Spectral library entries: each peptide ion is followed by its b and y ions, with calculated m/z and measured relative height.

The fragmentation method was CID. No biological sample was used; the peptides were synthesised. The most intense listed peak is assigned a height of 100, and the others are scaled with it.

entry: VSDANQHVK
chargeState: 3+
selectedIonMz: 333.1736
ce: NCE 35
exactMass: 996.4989
peaks:
  - mz: 147.113
    intensity: 2
    ann: "y1"
  - mz: 187.108
    intensity: 9
    ann: "b2"
  - mz: 192.124
    intensity: 1
    ann: "y3 2+"
  - mz: 246.181
    intensity: 1
    ann: "y2"
  - mz: 256.153
    intensity: 1
    ann: "y4 2+"
  - mz: 302.135
    intensity: 1
    ann: "b3"
  - mz: 313.174
    intensity: 4
    ann: "y5 2+"
  - mz: 348.693
    intensity: 7
    ann: "y6 2+"
  - mz: 373.172
    intensity: 3
    ann: "b4"
  - mz: 376.670
    intensity: 1
    ann: "b7 2+"
  - mz: 383.240
    intensity: 1
    ann: "y3"
  - mz: 406.206
    intensity: 39
    ann: "y7 2+"
  - mz: 426.204
    intensity: 1
    ann: "b8 2+"
  - mz: 449.723
    intensity: 100
    ann: "y8 2+"
  - mz: 487.215
    intensity: 1
    ann: "b5"
  - mz: 511.299
    intensity: 1
    ann: "y4"
  - mz: 615.273
    intensity: 1
    ann: "b6"
  - mz: 625.342
    intensity: 1
    ann: "y5"
  - mz: 696.379
    intensity: 1
    ann: "y6"
  - mz: 752.332
    intensity: 1
    ann: "b7"

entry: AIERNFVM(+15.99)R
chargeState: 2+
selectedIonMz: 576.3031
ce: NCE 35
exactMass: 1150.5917
peaks:
  - mz: 175.119
    intensity: 11
    ann: "y1"
  - mz: 185.128
    intensity: 5
    ann: "b2"
  - mz: 284.649
    intensity: 1
    ann: "y4 2+"
  - mz: 314.171
    intensity: 3
    ann: "b3"
  - mz: 322.154
    intensity: 3
    ann: "y2"
  - mz: 366.195
    intensity: 1
    ann: "b6 2+"
  - mz: 415.730
    intensity: 1
    ann: "b7 2+"
  - mz: 419.721
    intensity: 52
    ann: "y6 2+"
  - mz: 421.223
    intensity: 8
    ann: "y3"
  - mz: 470.272
    intensity: 15
    ann: "b4"
  - mz: 484.243
    intensity: 3
    ann: "y7 2+"
  - mz: 489.247
    intensity: 3
    ann: "b8 2+"
  - mz: 540.785
    intensity: 3
    ann: "y8 2+"
  - mz: 568.291
    intensity: 100
    ann: "y4"
  - mz: 584.315
    intensity: 7
    ann: "b5"
  - mz: 682.334
    intensity: 18
    ann: "y5"
  - mz: 731.383
    intensity: 8
    ann: "b6"
  - mz: 830.452
    intensity: 45
    ann: "b7"
  - mz: 967.478
    intensity: 1
    ann: "y7"
  - mz: 977.487
    intensity: 28
    ann: "b8"

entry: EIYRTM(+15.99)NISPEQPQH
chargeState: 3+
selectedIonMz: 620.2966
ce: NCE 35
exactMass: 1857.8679
peaks:
  - mz: 191.098
    intensity: 1
    ann: "y3 2+"
  - mz: 243.134
    intensity: 2
    ann: "b2"
  - mz: 255.127
    intensity: 1
    ann: "y4 2+"
  - mz: 281.653
    intensity: 1
    ann: "b4 2+"
  - mz: 284.135
    intensity: 1
    ann: "y2"
  - mz: 319.648
    intensity: 1
    ann: "y5 2+"
  - mz: 332.177
    intensity: 1
    ann: "b5 2+"
  - mz: 368.175
    intensity: 37
    ann: "y6 2+"
  - mz: 381.188
    intensity: 8
    ann: "y3"
  - mz: 405.694
    intensity: 1
    ann: "b6 2+"
  - mz: 406.197
    intensity: 1
    ann: "b3"
  - mz: 411.691
    intensity: 24
    ann: "y7 2+"
  - mz: 462.716
    intensity: 3
    ann: "b7 2+"
  - mz: 468.233
    intensity: 2
    ann: "y8 2+"
  - mz: 509.247
    intensity: 2
    ann: "y4"
  - mz: 519.258
    intensity: 27
    ann: "b8 2+"
  - mz: 525.254
    intensity: 1
    ann: "y9 2+"
  - mz: 562.298
    intensity: 1
    ann: "b4"
  - mz: 562.774
    intensity: 28
    ann: "b9 2+"
  - mz: 598.772
    intensity: 1
    ann: "y10 2+"
  - mz: 611.300
    intensity: 3
    ann: "b10 2+"
  - mz: 638.289
    intensity: 3
    ann: "y5"
  - mz: 649.296
    intensity: 2
    ann: "y11 2+"
  - mz: 663.346
    intensity: 1
    ann: "b5"
  - mz: 675.822
    intensity: 1
    ann: "b11 2+"
  - mz: 727.346
    intensity: 2
    ann: "y12 2+"
  - mz: 735.342
    intensity: 100
    ann: "y6"
  - mz: 739.851
    intensity: 4
    ann: "b12 2+"
  - mz: 808.878
    intensity: 18
    ann: "y13 2+"
  - mz: 810.381
    intensity: 5
    ann: "b6"
  - mz: 822.374
    intensity: 85
    ann: "y7"
  - mz: 852.406
    intensity: 1
    ann: "b14 2+"
  - mz: 865.420
    intensity: 1
    ann: "y14 2+"
  - mz: 924.424
    intensity: 3
    ann: "b7"
  - mz: 935.458
    intensity: 1
    ann: "y8"
  - mz: 1037.508
    intensity: 3
    ann: "b8"
  - mz: 1049.501
    intensity: 1
    ann: "y9"
  - mz: 1124.541
    intensity: 8
    ann: "b9"
  - mz: 1350.636
    intensity: 1
    ann: "b11"

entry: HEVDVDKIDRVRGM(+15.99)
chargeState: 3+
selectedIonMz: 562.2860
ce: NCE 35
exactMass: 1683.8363
peaks:
  - mz: 166.053
    intensity: 1
    ann: "y1"
  - mz: 190.092
    intensity: 1
    ann: "y3 2+"
  - mz: 223.075
    intensity: 1
    ann: "y2"
  - mz: 241.106
    intensity: 1
    ann: "b4 2+"
  - mz: 267.109
    intensity: 31
    ann: "b2"
  - mz: 317.676
    intensity: 16
    ann: "y5 2+"
  - mz: 348.153
    intensity: 11
    ann: "b6 2+"
  - mz: 366.177
    intensity: 5
    ann: "b3"
  - mz: 375.190
    intensity: 1
    ann: "y6 2+"
  - mz: 379.176
    intensity: 1
    ann: "y3"
  - mz: 412.201
    intensity: 1
    ann: "b7 2+"
  - mz: 468.743
    intensity: 1
    ann: "b8 2+"
  - mz: 478.244
    intensity: 5
    ann: "y4"
  - mz: 481.204
    intensity: 16
    ann: "b4"
  - mz: 495.779
    intensity: 100
    ann: "y8 2+"
  - mz: 526.256
    intensity: 5
    ann: "b9 2+"
  - mz: 553.293
    intensity: 9
    ann: "y9 2+"
  - mz: 580.273
    intensity: 4
    ann: "b5"
  - mz: 602.827
    intensity: 30
    ann: "y10 2+"
  - mz: 634.345
    intensity: 7
    ann: "y5"
  - mz: 653.841
    intensity: 1
    ann: "b11 2+"
  - mz: 660.340
    intensity: 31
    ann: "y11 2+"
  - mz: 695.299
    intensity: 47
    ann: "b6"
  - mz: 709.875
    intensity: 94
    ann: "y12 2+"
  - mz: 731.892
    intensity: 1
    ann: "b12 2+"
  - mz: 749.372
    intensity: 1
    ann: "y6"
  - mz: 760.402
    intensity: 2
    ann: "b13 2+"
  - mz: 774.396
    intensity: 61
    ann: "y13 2+"
  - mz: 823.394
    intensity: 1
    ann: "b7"
  - mz: 862.456
    intensity: 2
    ann: "y7"
  - mz: 936.479
    intensity: 1
    ann: "b8"
  - mz: 990.551
    intensity: 1
    ann: "y8"
  - mz: 1051.505
    intensity: 6
    ann: "b9"

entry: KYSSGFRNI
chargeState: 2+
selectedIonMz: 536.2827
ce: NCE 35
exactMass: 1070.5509
peaks:
  - mz: 246.145
    intensity: 1
    ann: "y2"
  - mz: 262.129
    intensity: 1
    ann: "b5 2+"
  - mz: 275.161
    intensity: 8
    ann: "y4 2+"
  - mz: 292.166
    intensity: 13
    ann: "b2"
  - mz: 335.663
    intensity: 1
    ann: "b6 2+"
  - mz: 347.188
    intensity: 1
    ann: "y6 2+"
  - mz: 379.198
    intensity: 3
    ann: "b3"
  - mz: 390.704
    intensity: 1
    ann: "y7 2+"
  - mz: 402.246
    intensity: 3
    ann: "y3"
  - mz: 413.714
    intensity: 3
    ann: "b7 2+"
  - mz: 466.230
    intensity: 1
    ann: "b4"
  - mz: 470.735
    intensity: 24
    ann: "b8 2+"
  - mz: 472.235
    intensity: 6
    ann: "y8 2+"
  - mz: 523.251
    intensity: 1
    ann: "b5"
  - mz: 549.314
    intensity: 4
    ann: "y4"
  - mz: 606.336
    intensity: 14
    ann: "y5"
  - mz: 670.320
    intensity: 2
    ann: "b6"
  - mz: 693.368
    intensity: 23
    ann: "y6"
  - mz: 780.400
    intensity: 100
    ann: "y7"
  - mz: 826.421
    intensity: 2
    ann: "b7"
  - mz: 940.464
    intensity: 1
    ann: "b8"
  - mz: 943.463
    intensity: 81
    ann: "y8"

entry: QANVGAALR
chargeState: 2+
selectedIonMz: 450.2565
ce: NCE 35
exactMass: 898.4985
peaks:
  - mz: 175.119
    intensity: 21
    ann: "y1"
  - mz: 200.103
    intensity: 7
    ann: "b2"
  - mz: 215.642
    intensity: 1
    ann: "y4 2+"
  - mz: 244.153
    intensity: 1
    ann: "y5 2+"
  - mz: 288.203
    intensity: 16
    ann: "y2"
  - mz: 293.687
    intensity: 5
    ann: "y6 2+"
  - mz: 314.146
    intensity: 8
    ann: "b3"
  - mz: 350.709
    intensity: 5
    ann: "y7 2+"
  - mz: 359.240
    intensity: 32
    ann: "y3"
  - mz: 386.227
    intensity: 3
    ann: "y8 2+"
  - mz: 413.214
    intensity: 12
    ann: "b4"
  - mz: 430.277
    intensity: 19
    ann: "y4"
  - mz: 470.236
    intensity: 3
    ann: "b5"
  - mz: 487.299
    intensity: 100
    ann: "y5"
  - mz: 541.273
    intensity: 3
    ann: "b6"
  - mz: 586.367
    intensity: 20
    ann: "y6"
  - mz: 612.310
    intensity: 5
    ann: "b7"
  - mz: 700.410
    intensity: 13
    ann: "y7"
  - mz: 725.394
    intensity: 12
    ann: "b8"
  - mz: 771.447
    intensity: 2
    ann: "y8"

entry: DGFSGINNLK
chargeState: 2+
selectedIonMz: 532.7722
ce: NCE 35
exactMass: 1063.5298
peaks:
  - mz: 173.056
    intensity: 1
    ann: "b2"
  - mz: 260.197
    intensity: 3
    ann: "y2"
  - mz: 301.187
    intensity: 1
    ann: "y5 2+"
  - mz: 320.124
    intensity: 26
    ann: "b3"
  - mz: 329.698
    intensity: 1
    ann: "y6 2+"
  - mz: 373.214
    intensity: 2
    ann: "y7 2+"
  - mz: 374.240
    intensity: 5
    ann: "y3"
  - mz: 407.156
    intensity: 17
    ann: "b4"
  - mz: 446.748
    intensity: 26
    ann: "y8 2+"
  - mz: 464.178
    intensity: 4
    ann: "b5"
  - mz: 475.259
    intensity: 3
    ann: "y9 2+"
  - mz: 488.283
    intensity: 33
    ann: "y4"
  - mz: 577.262
    intensity: 12
    ann: "b6"
  - mz: 601.367
    intensity: 15
    ann: "y5"
  - mz: 658.388
    intensity: 50
    ann: "y6"
  - mz: 691.305
    intensity: 2
    ann: "b7"
  - mz: 745.420
    intensity: 100
    ann: "y7"
  - mz: 805.348
    intensity: 2
    ann: "b8"
  - mz: 892.489
    intensity: 2
    ann: "y8"
  - mz: 918.432
    intensity: 5
    ann: "b9"
  - mz: 949.510
    intensity: 1
    ann: "y9"